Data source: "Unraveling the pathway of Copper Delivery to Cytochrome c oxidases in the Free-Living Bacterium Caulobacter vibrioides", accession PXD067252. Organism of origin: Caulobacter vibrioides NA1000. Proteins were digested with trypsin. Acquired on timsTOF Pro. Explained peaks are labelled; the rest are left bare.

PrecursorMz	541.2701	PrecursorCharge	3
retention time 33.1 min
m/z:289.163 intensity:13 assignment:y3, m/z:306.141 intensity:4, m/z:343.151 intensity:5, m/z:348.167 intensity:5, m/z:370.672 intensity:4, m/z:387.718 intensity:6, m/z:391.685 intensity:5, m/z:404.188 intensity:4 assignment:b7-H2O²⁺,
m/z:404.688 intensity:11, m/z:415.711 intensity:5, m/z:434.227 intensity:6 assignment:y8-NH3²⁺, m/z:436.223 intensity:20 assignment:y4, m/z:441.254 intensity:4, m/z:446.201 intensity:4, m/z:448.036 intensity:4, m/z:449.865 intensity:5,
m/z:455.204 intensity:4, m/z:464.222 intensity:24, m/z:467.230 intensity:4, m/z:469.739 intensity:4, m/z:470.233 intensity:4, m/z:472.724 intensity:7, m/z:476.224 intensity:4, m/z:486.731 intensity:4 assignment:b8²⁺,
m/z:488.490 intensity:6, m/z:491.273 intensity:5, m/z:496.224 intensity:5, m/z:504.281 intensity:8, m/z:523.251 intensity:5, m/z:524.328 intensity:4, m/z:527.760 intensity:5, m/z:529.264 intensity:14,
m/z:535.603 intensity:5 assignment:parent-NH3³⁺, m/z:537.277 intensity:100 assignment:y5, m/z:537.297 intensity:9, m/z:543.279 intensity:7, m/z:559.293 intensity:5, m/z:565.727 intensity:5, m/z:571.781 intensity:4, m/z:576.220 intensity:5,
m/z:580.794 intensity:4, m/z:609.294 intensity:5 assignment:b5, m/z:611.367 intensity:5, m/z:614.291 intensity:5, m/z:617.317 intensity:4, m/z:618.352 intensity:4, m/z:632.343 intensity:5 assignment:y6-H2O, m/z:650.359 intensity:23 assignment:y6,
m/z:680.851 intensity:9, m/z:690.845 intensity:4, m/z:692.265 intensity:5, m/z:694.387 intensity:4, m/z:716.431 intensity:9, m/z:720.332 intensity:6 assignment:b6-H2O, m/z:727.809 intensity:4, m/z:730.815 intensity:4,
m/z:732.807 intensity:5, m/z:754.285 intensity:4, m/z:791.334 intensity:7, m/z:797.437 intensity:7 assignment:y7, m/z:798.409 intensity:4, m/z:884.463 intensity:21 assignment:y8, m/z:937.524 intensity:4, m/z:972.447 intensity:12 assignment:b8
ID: DKEVHESFLTFGGR (99%)
Formula: C72H108N20O23 | Precursor error: -0.7 ppm | Backbone bonds with an ion: 7 of 13 | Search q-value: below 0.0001 | Residues the ladder does not order: D1-H5, G12-R14